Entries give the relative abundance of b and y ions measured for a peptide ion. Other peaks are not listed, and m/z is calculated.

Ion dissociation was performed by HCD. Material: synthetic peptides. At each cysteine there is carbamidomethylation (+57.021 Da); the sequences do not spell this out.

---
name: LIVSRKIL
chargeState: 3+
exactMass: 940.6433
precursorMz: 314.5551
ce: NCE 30
m_z: [132.1019, 227.1754, 245.1860, 308.7107, 349.2396, 358.2449, 373.2809, 414.7869, 529.3820, 616.4141, 697.4719, 715.4825]
relInt: [16, 4, 3, 4, 13, 28, 2, 8, 4, 100, 7, 60]
assignment: ["y1", "b2", "y2", "y5 2+", "b6 2+", "y6 2+", "y3", "y7 2+", "y4", "y5", "b6", "y6"]

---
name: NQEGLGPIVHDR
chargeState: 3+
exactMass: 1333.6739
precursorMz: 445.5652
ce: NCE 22
m_z: [175.1190, 214.1060, 243.1088, 263.6403, 290.1459, 368.7086, 372.1514, 397.2194, 427.2048, 453.7614, 482.2722, 526.2732, 546.7935, 599.2784, 610.8228, 639.3573, 736.4100, 793.4315]
relInt: [4, 4, 41, 4, 6, 20, 12, 84, 24, 18, 100, 20, 98, 4, 4, 4, 10, 12]
assignment: ["y1", "y3 2+", "b2", "y4 2+", "y2", "y6 2+", "b3", "y7 2+", "y3", "y8 2+", "y9 2+", "y4", "y10 2+", "b6", "y11 2+", "y5", "y6", "y7"]

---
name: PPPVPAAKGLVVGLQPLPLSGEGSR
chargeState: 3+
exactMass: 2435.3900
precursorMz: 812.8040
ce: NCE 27
m_z: [195.1128, 319.1725, 391.2340, 401.7063, 458.2484, 464.7844, 505.2365, 506.7747, 514.3186, 559.3239, 563.8528, 570.8040, 592.2686, 592.3635, 630.3610, 648.9055, 712.9348, 758.4559, 761.4612, 802.4053, 815.4774, 818.0032, 915.4894, 928.5615, 1012.5422, 1023.5889, 1027.6299, 1121.6495, 1126.6982, 1140.6007, 1170.1759, 1183.7197, 1253.6848, 1296.8038, 1310.7063, 1409.7747, 1424.8624]
relInt: [6, 3, 32, 14, 1, 2, 3, 10, 3, 4, 6, 3, 5, 2, 7, 7, 28, 3, 2, 46, 1, 6, 4, 2, 100, 6, 4, 8, 3, 11, 2, 1, 3, 4, 10, 4, 6]
assignment: ["b2", "y3", "b4", "y8 2+", "y9 2+", "b10 2+", "y5", "y10 2+", "b11 2+", "b6", "b12 2+", "y11 2+", "y6", "b13 2+", "b7", "b14 2+", "b15 2+", "b8", "b16 2+", "y8", "b9", "b17 2+", "y9", "b10", "y10", "y21 2+", "b11", "y23 2+", "b12", "y11", "y24 2+", "b13", "y12", "b14", "y13", "y14", "b15"]

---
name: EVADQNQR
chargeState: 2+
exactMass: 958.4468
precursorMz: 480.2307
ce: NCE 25
m_z: [175.1190, 229.1183, 303.1775, 330.6566, 366.1752, 417.2205, 545.2791, 660.3060, 731.3431]
relInt: [6, 27, 7, 14, 35, 32, 33, 49, 100]
assignment: ["y1", "b2", "y2", "y5 2+", "y6 2+", "y3", "y4", "y5", "y6"]

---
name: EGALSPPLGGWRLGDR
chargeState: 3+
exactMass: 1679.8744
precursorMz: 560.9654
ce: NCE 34
m_z: [175.1190, 187.0713, 258.1085, 430.2303, 458.2245, 458.7410, 460.2514, 515.2831, 563.8094, 612.3358, 655.8518, 712.3939, 747.9124, 776.4232]
relInt: [20, 8, 14, 2, 1, 3, 2, 3, 34, 100, 78, 19, 4, 3]
assignment: ["y1", "b2", "b3", "y7 2+", "b5", "y8 2+", "y4", "y9 2+", "y10 2+", "y11 2+", "y12 2+", "y13 2+", "y14 2+", "y15 2+"]

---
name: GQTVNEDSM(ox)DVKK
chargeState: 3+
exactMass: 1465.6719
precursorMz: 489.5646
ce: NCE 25
m_z: [147.1128, 186.0873, 275.2078, 287.1350, 362.1889, 374.2762, 419.7024, 484.2237, 541.2451, 590.7794, 641.3032, 723.3705, 838.3975, 967.4401, 1081.4830]
relInt: [5, 30, 2, 5, 10, 2, 4, 33, 36, 30, 100, 5, 5, 4, 8]
assignment: ["y1", "b2", "y2", "b3", "y6 2+", "y3", "y7 2+", "y8 2+", "y9 2+", "y10 2+", "y11 2+", "y6", "y7", "y8", "y9"]

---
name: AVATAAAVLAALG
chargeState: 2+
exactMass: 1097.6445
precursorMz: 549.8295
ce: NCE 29
m_z: [171.1128, 189.1234, 242.1499, 260.1605, 343.1976, 414.2347, 444.2816, 485.2718, 556.3090, 655.3774, 768.4614, 839.4985, 910.5356]
relInt: [100, 95, 27, 15, 17, 16, 15, 28, 36, 54, 51, 63, 29]
assignment: ["b2", "y2", "b3", "y3", "b4", "b5", "y5", "b6", "b7", "b8", "b9", "b10", "b11"]

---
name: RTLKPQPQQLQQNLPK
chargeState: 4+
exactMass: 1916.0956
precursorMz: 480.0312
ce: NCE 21
m_z: [147.1128, 242.1537, 244.1656, 300.1792, 317.1908, 357.2496, 359.8770, 362.7269, 364.2085, 371.2401, 397.5717, 420.7505, 440.2578, 471.2926, 475.2825, 482.9440, 520.9584, 539.3118, 558.6530, 595.8538, 599.3511, 659.8831, 723.9124, 727.4097, 780.9339, 840.4938]
relInt: [2, 2, 17, 2, 3, 3, 15, 2, 3, 2, 6, 4, 4, 10, 34, 3, 5, 100, 8, 33, 35, 9, 2, 31, 5, 4]
assignment: ["y1", "b6 3+", "y2", "y5 2+", "b8 3+", "y3", "b9 3+", "b6 2+", "y6 2+", "b3", "b10 3+", "y7 2+", "b11 3+", "y4", "b8 2+", "b12 3+", "b13 3+", "b9 2+", "b14 3+", "b10 2+", "y5", "b11 2+", "b12 2+", "y6", "b13 2+", "y7"]